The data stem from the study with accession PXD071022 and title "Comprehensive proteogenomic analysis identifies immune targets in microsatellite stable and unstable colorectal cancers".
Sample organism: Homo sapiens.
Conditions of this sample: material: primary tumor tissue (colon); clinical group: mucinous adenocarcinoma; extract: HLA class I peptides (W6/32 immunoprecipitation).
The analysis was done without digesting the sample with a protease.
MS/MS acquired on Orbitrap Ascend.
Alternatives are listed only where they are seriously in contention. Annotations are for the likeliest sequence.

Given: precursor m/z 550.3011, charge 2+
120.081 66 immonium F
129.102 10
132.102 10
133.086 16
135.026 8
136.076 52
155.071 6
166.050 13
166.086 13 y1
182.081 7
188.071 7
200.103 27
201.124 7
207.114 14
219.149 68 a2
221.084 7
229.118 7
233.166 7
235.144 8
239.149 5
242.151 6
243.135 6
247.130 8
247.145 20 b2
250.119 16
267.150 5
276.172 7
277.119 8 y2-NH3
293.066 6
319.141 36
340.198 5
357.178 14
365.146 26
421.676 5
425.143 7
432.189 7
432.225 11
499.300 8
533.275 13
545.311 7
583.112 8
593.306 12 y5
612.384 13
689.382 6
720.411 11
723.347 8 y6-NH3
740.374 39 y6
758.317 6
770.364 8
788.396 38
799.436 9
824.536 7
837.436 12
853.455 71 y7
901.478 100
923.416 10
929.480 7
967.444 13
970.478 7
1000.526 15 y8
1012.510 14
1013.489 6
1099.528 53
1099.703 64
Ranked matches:
1. VFIFKGNQF, probability 0.99
Molecular formula: C55H78N12O12 | Precursor error: +1.3 ppm | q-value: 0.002 | Protein match: Stromelysin-1 (MMP3, P08254) | Position in protein: 352-360 | Taxon: Homo sapiens | Observed mass: 1098.588 Da | Order not fixed by the main ion series: K5-Q8
Likely co-fragmented peptide: AQLDQLLHY (2+, m/z 550.79): y1 182.081, b2 200.103, y2 319.141, y3 432.225, y4 545.311, y6 788.396, y7 901.478